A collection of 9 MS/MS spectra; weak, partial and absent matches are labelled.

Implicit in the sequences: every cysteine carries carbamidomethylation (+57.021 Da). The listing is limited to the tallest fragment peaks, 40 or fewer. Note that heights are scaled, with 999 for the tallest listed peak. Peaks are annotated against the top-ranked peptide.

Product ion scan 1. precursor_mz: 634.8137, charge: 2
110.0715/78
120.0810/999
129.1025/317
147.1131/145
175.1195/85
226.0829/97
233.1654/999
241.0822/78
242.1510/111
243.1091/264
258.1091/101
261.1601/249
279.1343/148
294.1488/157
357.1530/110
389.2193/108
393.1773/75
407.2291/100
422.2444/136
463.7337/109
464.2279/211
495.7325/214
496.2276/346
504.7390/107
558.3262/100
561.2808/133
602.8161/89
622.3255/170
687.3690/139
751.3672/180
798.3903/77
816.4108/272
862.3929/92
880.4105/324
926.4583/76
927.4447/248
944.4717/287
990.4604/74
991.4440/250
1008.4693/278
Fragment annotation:
mz,ion
120.0810,imm. F
129.1025,y1-H2O
147.1131,y1
233.1654,a2
242.1510,int LQ
258.1091,int QE
261.1601,b2
294.1488,y2
389.2193,b3
422.2444,y3
495.7325,y8-H2O²⁺
496.2276,y8-NH3²⁺
504.7390,y8²⁺
558.3262,y5-CH4SO
561.2808,y9²⁺
602.8161,prec-CH4SO²⁺
622.3255,y5
687.3690,y6-CH4SO
751.3672,y6
816.4108,y7-CH4SO
862.3929,y7-H2O
880.4105,y7
944.4717,y8-CH4SO
990.4604,y8-H2O
991.4440,y8-NH3
1008.4693,y8
Candidate: FLQEEAEKM[+15.9949]K
Estimated probability: 99%
Modified residues: oxidation on M9; From protein: Plectin (PLEC, Q15149); Location: 2402-2411

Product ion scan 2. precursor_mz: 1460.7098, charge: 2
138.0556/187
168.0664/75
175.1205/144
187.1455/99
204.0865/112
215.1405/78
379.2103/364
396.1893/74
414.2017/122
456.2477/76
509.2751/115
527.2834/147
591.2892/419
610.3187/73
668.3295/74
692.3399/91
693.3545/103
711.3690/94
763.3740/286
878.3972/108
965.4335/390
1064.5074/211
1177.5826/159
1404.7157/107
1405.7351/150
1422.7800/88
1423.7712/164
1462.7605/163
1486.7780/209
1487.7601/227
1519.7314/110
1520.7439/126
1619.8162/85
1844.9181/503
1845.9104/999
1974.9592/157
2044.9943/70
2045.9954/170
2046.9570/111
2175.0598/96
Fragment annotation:
mz,ion
175.1205,y1
187.1455,a2
215.1405,b2
379.2103,y3
456.2477,b5-H2O
527.2834,b6-H2O
591.2892,y5
668.3295,int PEVDNL
692.3399,y6
763.3740,y7
878.3972,y8
965.4335,y9
1064.5074,y10
1177.5826,y11
1404.7157,y13
1519.7314,y14
1520.7439,y14 13C
1844.9181,y17
1845.9104,y17 13C
2044.9943,y19
2045.9954,y19 13C
Candidate: TISATATTEAEPEVDNLLVSDATPDGFR
Estimated probability: 99%
Modified residues: none; From protein: Isoform 2 of Tenascin (TNC, P24821-2); Location: 1155-1182

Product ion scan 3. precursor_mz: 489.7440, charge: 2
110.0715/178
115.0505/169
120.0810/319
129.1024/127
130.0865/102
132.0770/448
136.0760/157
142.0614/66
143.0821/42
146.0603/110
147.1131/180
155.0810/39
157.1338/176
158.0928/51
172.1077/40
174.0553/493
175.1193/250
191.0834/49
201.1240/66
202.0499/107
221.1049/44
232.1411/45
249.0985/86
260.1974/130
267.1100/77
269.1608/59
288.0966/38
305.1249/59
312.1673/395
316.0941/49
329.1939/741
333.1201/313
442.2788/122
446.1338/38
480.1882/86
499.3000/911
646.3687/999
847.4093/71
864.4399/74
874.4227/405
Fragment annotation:
mz,ion
158.0928,a2
175.1193,y1
305.1249,a3
316.0941,b3-NH3
333.1201,b3
646.3687,y5
847.4093,y7-NH3
864.4399,y7
Candidate: NAM[+15.9949]RISDR
Estimated probability: 85%
Modified residues: oxidation on M3; From protein: Isoform 2 of Branched-chain alpha-ketoacid dehydrogenase kinase (BCKDK, O14874-2); Location: 279-286

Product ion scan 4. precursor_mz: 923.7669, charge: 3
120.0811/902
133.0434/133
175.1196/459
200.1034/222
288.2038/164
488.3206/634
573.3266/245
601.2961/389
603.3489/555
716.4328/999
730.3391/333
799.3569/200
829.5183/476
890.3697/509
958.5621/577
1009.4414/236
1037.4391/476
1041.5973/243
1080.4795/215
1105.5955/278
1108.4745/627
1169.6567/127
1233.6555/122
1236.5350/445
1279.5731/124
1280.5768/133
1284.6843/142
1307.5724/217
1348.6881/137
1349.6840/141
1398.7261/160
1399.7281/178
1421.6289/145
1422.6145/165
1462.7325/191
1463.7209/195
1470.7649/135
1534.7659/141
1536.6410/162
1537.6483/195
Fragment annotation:
mz,ion
120.0811,imm. F
133.0434,imm. C(cam)
175.1196,y1
200.1034,int AQ
288.2038,y2
488.3206,y4
601.2961,b5
603.3489,y5
716.4328,y6
730.3391,b6
829.5183,y7
890.3697,b7
958.5621,y8
1009.4414,a8
1037.4391,b8
1041.5973,y9-CH4SO
1080.4795,a9
1105.5955,y9
1108.4745,b9
1169.6567,y10-CH4SO
1233.6555,y10
1236.5350,b10
1279.5731,a11
1280.5768,a11 13C
1284.6843,y11-CH4SO
1307.5724,b11
1348.6881,y11
1349.6840,y11 13C
1398.7261,y12-CH4SO
1399.7281,y12-CH4SO 13C
1421.6289,b12
1462.7325,y12
1536.6410,b13
1537.6483,b13 13C
Candidate: SRELDECFAQANDQM[+15.9949]EILDSLIR
Estimated probability: 99%
Modified residues: oxidation on M15; From protein: Desmoplakin (DSP, P15924); Location: 104-126

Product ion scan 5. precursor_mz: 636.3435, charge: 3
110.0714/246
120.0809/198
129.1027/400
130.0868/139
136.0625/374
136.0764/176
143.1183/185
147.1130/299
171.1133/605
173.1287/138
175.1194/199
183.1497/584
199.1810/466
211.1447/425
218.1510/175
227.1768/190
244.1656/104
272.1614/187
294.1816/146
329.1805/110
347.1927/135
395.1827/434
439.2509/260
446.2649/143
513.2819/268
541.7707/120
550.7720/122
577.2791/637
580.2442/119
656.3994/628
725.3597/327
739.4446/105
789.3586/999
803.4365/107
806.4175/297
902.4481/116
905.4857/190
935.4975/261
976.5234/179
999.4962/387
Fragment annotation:
mz,ion
110.0714,imm. H
129.1027,y1-H2O
130.0868,y1-NH3
147.1130,y1
199.1810,a2
218.1510,y2
227.1768,b2
329.1805,y3-H2O
347.1927,y3
446.2649,y4
656.3994,y6
803.4365,y7
806.4175,b7
905.4857,b8
976.5234,b9
Candidate: ILEAHQNVAQM[+15.9949]PLVEAK
Estimated probability: 99%
Modified residues: oxidation on M11; From protein: Fermitin family homolog 1 (FERMT1, Q9BQL6); Location: 536-552

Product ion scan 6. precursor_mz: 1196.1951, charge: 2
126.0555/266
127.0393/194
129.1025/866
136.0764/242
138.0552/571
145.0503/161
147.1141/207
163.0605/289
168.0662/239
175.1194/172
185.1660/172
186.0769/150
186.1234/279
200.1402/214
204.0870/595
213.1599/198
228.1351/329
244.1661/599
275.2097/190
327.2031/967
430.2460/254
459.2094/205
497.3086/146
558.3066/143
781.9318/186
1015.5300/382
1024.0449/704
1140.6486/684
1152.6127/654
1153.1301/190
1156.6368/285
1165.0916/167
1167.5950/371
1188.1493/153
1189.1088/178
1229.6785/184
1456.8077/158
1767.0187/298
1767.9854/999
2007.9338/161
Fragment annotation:
mz,ion
129.1025,y1-H2O
147.1141,y1
185.1660,a2
213.1599,b2
244.1661,y2
327.2031,b3
430.2460,y3
497.3086,b5
558.3066,y4
Candidate: VINLGKPLTNLGTATLNIQWPK
Estimated probability: 90%
Modified residues: none; From protein: Integrin alpha-6 (ITGA6, P23229); Location: 875-896

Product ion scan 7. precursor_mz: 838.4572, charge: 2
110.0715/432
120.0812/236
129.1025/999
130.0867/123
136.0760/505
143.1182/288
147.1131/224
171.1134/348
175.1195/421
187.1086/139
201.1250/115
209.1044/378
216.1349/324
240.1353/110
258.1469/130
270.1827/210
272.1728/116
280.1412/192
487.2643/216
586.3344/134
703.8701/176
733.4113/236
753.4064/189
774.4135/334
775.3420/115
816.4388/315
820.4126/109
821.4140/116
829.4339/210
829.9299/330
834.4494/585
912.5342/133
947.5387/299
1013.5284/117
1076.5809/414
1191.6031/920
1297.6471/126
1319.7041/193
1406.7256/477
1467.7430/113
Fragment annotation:
mz,ion
120.0812,imm. F
143.1182,a2
171.1134,b2
175.1195,y1
187.1086,int VS
216.1349,int SK
270.1827,b3
272.1728,y2
487.2643,y5
586.3344,y6
703.8701,y13²⁺
733.4113,y7
753.4064,y14²⁺
816.4388,y8-H2O
834.4494,y8
947.5387,y9
1076.5809,y10
1191.6031,y11
1319.7041,y12
1406.7256,y13
Candidate: GIVSKDEITFVSGAPR
Estimated probability: 99%
Modified residues: none; From protein: Integrin alpha-6 (ITGA6, P23229); Location: 306-321

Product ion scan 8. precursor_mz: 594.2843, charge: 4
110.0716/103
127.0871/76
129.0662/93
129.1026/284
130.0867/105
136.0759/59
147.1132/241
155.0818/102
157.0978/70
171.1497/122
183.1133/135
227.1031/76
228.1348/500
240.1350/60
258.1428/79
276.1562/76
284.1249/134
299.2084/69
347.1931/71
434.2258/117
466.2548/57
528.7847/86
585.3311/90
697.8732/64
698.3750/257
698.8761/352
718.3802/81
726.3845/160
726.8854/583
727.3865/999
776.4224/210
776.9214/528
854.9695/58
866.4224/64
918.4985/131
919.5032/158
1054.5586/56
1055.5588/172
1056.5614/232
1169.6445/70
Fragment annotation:
mz,ion
110.0716,imm. H
866.4224,y8
Candidate: MASVGLSDIAM[+15.9949]DTTVTHATSHGR
Estimated probability: 35%
Lower-ranked matches: M[+15.9949]ASVGLSDIAMDTTVTHATSHGR (25%)
Positional isomers that this scan does not fully resolve.

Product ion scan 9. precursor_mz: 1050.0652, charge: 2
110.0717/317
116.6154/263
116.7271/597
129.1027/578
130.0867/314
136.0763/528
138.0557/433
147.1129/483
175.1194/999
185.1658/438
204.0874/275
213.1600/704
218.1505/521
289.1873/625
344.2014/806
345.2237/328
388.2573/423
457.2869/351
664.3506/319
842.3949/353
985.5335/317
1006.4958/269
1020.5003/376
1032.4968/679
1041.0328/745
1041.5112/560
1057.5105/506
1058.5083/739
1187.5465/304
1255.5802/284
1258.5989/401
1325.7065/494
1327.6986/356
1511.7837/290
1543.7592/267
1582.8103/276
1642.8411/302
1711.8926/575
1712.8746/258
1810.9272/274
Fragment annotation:
mz,ion
129.1027,y1-H2O
130.0867,y1-NH3
147.1129,y1
185.1658,a2
213.1600,b2
218.1505,y2
289.1873,y3
344.2014,b3
388.2573,y4
457.2869,b4
664.3506,y13²⁺
985.5335,b9
1325.7065,b12
1327.6986,y13
1511.7837,b14
1543.7592,y15
1582.8103,b15
1642.8411,y16
1711.8926,b16
1810.9272,b17
Candidate: VIMIVTDGRPQDSVAEVAAK
Estimated probability: 99%
Modified residues: none; From protein: Matrilin-2 (MATN2, O00339); Location: 164-183

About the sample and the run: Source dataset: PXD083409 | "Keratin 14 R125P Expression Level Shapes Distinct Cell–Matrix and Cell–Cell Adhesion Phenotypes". Material from Homo sapiens was analysed. Cells grown 72 h, crosslinked with DTBP, lysed in RIPA, cell bodies washed off, adhesion complexes scraped, acetone-precipitated, in-gel trypsin digested; nanoLC-MS/MS (UltiMate 3000, Q Exactive HF, 60 min gradient), Mascot/Scaffold spectral counting. Experimental condition: material: integrin adhesion complexes from keratinocytes; time: 72 h culture; extract: DTBP-crosslinked integrin adhesion complex isolation, in-gel trypsin digestion. The protease used was trypsin. Spectrometer: Q Exactive HF.